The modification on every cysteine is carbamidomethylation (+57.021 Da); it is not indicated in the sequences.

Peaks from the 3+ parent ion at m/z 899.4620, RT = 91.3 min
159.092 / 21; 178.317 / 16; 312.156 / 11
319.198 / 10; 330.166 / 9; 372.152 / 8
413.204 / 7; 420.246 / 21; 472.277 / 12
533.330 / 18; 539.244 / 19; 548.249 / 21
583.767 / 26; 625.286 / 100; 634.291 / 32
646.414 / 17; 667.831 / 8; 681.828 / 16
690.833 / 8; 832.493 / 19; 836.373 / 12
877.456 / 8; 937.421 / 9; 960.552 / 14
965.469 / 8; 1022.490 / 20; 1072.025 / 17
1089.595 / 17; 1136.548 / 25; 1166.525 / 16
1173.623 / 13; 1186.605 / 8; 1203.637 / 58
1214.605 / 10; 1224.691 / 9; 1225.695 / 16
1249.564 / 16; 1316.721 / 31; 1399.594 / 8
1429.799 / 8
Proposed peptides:
  M[Oxidation]VSHHN[Deamidated]LTTGATLINEQWLLTTAK - 70%
  MVSH[Oxidation]HN[Deamidated]LTTGATLINEQWLLTTAK - 10%
  MVSHH[Oxidation]N[Deamidated]LTTGATLINEQWLLTTAK - 10%
The site of the modification is ambiguous.
Fragment annotation for the leading candidate:
159.092	Imm-W
312.156	int. N[Deamidated]LT-18
319.198	y3
330.166	int. N[Deamidated]LT
372.152	int. NEQ
420.246	y4
533.330	y5
539.244	b10-18^2+
548.249	b10^2+
583.767	b11^2+
625.286	b12-18^2+
634.291	b12^2+
646.414	y6
681.828	b13-18^2+
690.833	b13^2+
832.493	y7
836.373	b7
937.421	b8
960.552	y8
1089.595	y9
1166.525	b11
1186.605	y10-17
1203.637	y10
1249.564	b12-18
1316.721	y11
1429.799	y12

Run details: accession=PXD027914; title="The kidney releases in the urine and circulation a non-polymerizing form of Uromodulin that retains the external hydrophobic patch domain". The sample was obtained from Homo sapiens. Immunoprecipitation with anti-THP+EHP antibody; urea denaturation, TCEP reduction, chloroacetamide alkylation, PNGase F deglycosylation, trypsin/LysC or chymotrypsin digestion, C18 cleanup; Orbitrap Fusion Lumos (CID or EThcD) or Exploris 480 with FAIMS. The sample: method: Orbitrap Fusion Lumos, trypsin digest, EThcD. The proteins underwent trypsin digestion. Fragmentation was carried out by HCD.